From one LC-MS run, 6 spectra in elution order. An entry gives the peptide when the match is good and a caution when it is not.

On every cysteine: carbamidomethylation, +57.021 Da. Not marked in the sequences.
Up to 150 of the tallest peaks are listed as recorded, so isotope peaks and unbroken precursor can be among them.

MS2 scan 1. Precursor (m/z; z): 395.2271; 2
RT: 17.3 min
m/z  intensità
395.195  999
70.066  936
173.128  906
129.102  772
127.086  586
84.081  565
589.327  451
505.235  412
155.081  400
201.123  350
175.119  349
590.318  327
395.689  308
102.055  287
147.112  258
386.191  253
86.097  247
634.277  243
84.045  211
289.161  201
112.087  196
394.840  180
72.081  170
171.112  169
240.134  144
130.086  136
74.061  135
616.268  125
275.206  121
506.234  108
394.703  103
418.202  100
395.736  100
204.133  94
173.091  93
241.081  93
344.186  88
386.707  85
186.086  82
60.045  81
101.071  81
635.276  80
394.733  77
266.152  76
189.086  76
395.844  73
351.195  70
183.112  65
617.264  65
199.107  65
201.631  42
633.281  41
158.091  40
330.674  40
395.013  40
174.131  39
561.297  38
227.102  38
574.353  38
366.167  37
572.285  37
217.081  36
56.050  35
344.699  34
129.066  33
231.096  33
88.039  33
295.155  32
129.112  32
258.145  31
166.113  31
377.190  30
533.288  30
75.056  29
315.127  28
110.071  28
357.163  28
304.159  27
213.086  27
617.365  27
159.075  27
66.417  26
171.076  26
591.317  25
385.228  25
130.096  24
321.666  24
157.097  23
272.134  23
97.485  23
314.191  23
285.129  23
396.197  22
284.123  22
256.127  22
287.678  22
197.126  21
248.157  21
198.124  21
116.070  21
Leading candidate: TVGQEKK
Estimated confidence: very weak
Assigned peaks:
  173.128 a2
  129.102 y1-18
  84.081 immonium K-17
  589.327 y5
  201.123 b2
  102.055 immonium E
  147.112 y1
  84.045 immonium E-18
  72.081 immonium V
  240.134 b3-18
  130.086 y1-17
  74.061 a1
  275.206 y2
  386.707 parent-17^2
  101.071 immonium Q
  183.112 b2-18
  174.131 a2 13C
  344.699 y6^2
  258.145 b3
  315.127 int GQE

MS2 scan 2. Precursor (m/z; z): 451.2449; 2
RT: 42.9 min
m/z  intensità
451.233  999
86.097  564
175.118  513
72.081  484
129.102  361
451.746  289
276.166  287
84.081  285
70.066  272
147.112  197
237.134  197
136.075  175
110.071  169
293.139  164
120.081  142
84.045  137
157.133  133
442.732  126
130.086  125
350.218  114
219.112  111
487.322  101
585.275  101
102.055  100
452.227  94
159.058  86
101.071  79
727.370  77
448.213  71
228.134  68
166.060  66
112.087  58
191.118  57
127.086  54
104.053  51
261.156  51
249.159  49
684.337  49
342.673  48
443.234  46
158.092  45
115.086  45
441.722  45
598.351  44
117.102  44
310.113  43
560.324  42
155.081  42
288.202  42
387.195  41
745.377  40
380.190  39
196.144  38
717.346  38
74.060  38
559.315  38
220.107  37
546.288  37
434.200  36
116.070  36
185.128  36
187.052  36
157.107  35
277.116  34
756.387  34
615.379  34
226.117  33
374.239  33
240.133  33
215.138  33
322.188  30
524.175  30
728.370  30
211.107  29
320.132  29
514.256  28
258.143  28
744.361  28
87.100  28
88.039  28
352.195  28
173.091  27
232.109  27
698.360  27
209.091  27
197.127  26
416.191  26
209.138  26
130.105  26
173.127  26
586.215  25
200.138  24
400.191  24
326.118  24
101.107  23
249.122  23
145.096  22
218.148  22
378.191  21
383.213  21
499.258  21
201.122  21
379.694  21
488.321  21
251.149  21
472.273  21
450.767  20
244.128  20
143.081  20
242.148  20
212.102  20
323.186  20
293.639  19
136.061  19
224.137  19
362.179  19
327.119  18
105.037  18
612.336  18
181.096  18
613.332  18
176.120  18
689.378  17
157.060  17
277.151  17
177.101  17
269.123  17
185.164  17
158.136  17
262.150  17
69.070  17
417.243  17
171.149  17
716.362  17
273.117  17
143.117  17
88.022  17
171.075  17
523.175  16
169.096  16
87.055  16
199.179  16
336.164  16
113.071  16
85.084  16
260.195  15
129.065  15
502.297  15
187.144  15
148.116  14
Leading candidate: RNEVLDR
Estimated confidence: very weak
Assigned peaks:
  86.097 immonium L/I
  175.118 y1
  72.081 immonium V
  84.045 immonium E-18
  442.732 parent-17^2
  102.055 immonium E
  727.370 b6
  112.087 immonium R-17
  443.234 parent-17^2 13C
  158.092 y1-17
  745.377 y6
  157.107 y1-18
  728.370 b6 13C
  87.100 immonium L/I 13C
  88.039 immonium D
  400.191 b3
  499.258 b4
  612.336 b5
  613.332 y5-18
  176.120 y1 13C
  273.117 y2-17
  87.055 immonium N
  502.297 y4

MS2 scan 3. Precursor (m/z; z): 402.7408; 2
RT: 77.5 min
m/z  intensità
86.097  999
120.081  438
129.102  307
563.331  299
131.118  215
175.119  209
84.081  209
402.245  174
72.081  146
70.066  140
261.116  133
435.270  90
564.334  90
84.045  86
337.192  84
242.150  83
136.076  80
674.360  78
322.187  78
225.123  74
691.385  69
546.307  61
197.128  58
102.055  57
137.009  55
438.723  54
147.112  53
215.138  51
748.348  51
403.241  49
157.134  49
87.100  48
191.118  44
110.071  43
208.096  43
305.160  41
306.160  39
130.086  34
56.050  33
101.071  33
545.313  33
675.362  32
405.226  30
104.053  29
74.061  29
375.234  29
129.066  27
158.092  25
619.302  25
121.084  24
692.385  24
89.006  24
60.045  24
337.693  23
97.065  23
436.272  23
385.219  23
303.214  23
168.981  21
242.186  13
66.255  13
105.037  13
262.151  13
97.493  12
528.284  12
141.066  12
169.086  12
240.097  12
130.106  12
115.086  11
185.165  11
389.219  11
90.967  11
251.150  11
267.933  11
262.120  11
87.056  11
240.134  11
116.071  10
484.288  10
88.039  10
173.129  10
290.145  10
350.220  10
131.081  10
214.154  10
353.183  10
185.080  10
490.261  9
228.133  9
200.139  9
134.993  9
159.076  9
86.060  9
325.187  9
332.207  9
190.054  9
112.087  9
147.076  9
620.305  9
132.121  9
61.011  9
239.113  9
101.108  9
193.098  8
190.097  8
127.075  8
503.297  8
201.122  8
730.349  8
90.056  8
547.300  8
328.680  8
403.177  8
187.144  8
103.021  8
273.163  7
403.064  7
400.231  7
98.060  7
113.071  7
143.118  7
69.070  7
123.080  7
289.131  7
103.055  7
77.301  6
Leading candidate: no reliable match

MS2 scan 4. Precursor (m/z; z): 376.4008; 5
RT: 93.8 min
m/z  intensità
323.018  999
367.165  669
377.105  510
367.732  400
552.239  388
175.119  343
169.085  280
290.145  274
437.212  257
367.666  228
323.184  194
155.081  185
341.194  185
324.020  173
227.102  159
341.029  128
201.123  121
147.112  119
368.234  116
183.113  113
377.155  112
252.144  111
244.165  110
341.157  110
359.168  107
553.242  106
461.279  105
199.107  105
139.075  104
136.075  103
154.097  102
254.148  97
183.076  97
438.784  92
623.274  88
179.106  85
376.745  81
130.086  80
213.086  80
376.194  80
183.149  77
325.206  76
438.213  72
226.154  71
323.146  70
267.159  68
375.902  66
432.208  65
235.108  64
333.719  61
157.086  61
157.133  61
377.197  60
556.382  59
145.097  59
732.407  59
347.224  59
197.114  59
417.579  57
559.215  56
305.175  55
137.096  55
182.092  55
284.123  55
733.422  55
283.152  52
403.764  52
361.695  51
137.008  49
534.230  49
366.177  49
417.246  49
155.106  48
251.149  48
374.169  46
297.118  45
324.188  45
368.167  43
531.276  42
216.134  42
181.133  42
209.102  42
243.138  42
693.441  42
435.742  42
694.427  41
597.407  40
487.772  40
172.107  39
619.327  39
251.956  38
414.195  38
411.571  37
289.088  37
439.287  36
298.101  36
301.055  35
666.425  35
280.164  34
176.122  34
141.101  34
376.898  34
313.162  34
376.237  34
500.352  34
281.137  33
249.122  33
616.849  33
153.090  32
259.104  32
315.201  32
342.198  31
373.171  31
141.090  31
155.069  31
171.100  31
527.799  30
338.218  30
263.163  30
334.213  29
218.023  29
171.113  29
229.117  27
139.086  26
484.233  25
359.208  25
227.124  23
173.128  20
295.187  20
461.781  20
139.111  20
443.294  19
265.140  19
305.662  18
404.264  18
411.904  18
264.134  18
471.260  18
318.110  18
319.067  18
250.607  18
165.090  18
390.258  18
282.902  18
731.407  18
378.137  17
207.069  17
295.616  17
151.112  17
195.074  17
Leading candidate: unidentified

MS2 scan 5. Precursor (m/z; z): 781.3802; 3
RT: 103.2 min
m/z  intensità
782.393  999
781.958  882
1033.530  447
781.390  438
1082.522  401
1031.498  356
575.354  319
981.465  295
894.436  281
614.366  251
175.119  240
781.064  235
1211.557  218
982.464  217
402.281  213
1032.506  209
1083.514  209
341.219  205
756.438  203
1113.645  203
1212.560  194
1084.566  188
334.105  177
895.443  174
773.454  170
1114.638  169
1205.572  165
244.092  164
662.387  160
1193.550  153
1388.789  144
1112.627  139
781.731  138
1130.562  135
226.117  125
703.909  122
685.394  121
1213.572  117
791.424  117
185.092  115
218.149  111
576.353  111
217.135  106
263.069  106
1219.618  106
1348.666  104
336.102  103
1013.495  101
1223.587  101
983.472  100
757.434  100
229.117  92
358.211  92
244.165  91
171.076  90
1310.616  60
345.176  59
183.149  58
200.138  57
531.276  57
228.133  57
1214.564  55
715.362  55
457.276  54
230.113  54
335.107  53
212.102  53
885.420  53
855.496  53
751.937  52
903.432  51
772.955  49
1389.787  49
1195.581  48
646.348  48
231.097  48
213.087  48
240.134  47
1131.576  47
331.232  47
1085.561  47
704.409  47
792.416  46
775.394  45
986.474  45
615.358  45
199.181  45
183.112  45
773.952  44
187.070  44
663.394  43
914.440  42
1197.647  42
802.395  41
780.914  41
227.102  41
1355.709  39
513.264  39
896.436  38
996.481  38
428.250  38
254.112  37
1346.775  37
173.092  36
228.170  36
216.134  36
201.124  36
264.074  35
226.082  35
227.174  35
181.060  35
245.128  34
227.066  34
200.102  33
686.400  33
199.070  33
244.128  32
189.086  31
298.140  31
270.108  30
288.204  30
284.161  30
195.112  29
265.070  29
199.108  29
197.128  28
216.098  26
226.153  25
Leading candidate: no reliable match

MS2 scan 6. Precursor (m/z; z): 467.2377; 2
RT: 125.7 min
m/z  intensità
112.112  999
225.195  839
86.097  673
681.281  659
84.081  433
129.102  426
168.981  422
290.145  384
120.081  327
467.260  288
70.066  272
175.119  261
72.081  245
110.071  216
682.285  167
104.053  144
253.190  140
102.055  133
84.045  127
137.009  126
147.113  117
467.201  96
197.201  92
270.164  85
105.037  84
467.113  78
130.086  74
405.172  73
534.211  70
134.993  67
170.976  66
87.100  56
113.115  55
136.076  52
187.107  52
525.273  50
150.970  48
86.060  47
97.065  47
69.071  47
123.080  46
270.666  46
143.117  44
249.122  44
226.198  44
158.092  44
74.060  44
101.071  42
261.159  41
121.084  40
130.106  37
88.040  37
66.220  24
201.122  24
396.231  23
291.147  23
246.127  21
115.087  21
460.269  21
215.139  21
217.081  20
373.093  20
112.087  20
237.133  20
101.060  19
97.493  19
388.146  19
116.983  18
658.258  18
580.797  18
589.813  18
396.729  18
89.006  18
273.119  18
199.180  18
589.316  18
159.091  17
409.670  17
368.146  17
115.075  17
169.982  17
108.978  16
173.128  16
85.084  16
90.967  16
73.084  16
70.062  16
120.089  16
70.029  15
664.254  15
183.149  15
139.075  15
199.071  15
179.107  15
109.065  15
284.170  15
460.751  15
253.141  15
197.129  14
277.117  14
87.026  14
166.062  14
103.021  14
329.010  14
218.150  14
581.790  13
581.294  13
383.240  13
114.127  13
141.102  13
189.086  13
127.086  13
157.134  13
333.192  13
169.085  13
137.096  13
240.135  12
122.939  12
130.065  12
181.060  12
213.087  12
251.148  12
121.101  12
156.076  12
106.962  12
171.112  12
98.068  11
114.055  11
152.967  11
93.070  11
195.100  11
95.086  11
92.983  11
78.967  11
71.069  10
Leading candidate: unassigned

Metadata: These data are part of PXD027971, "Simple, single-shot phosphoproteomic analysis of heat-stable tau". The study covers Macaca mulatta and Rattus norvegicus. Proteins were cut into peptides with trypsin. Instrument | Q Exactive.